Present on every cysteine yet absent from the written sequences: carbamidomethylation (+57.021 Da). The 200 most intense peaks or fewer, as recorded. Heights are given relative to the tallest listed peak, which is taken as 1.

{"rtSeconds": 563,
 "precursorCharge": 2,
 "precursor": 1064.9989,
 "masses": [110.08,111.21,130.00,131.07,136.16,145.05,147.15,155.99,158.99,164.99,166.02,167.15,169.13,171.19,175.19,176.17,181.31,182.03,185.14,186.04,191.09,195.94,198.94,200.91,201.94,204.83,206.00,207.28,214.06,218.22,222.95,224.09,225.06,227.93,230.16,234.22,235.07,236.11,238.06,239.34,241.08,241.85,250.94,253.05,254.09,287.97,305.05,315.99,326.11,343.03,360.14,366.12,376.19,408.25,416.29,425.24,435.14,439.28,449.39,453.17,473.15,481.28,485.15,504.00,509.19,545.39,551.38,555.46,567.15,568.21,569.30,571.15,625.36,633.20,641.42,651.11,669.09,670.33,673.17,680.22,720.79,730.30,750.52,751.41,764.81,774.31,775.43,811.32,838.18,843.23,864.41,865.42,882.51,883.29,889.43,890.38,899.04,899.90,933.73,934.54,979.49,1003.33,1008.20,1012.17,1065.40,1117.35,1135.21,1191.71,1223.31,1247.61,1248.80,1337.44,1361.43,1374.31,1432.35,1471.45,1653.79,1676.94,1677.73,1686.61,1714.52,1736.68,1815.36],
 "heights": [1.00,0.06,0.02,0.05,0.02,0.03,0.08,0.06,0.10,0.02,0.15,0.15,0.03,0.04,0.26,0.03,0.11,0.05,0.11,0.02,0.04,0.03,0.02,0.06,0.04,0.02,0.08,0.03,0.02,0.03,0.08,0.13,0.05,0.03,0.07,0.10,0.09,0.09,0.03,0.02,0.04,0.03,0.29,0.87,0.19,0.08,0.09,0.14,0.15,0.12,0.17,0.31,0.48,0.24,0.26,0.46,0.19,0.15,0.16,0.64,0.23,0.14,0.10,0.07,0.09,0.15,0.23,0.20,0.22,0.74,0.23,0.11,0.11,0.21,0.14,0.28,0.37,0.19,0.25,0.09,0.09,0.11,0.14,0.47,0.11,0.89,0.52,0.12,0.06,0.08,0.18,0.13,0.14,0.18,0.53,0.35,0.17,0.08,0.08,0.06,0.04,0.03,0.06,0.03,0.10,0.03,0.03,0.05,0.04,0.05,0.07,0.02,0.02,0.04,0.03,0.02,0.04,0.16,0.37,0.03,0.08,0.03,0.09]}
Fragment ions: 175.19 y1, 416.29 y3, 545.39 y4, 673.17 y5, 774.31 y6, 889.43 y7, 1247.61 y10, 1361.43 y11, 1676.94 y14, 315.99 b3, 453.17 b4, 568.21 b5, 669.09 b6, 882.51 b8, 185.14 b2-18, 435.14 b4-18, 651.11 b6-18, 864.41 b8-18, 1337.44 b12-18, 425.24 a4, 110.08 imm(H), 569.30 b5 iso1, 775.43 y6 iso1, 890.38 y7 iso1
Leading candidate: SDIHDTVNMNIDTQEQLR [almost certain]
Modified residues: none
Monoisotopic mass: 2127.9855 Da
Mass error: -1.1 ppm
Measured neutral mass: 2127.983 Da
Stretches of unproven order: S1-I3, M9-I11, Q16-L17

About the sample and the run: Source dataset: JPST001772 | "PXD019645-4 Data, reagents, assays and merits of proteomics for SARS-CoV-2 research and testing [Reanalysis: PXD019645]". Proteolysis was carried out with trypsin. Note that the instrument was Orbitrap Fusion Lumos. MS2 resolution: low (0.5 m/z tolerance).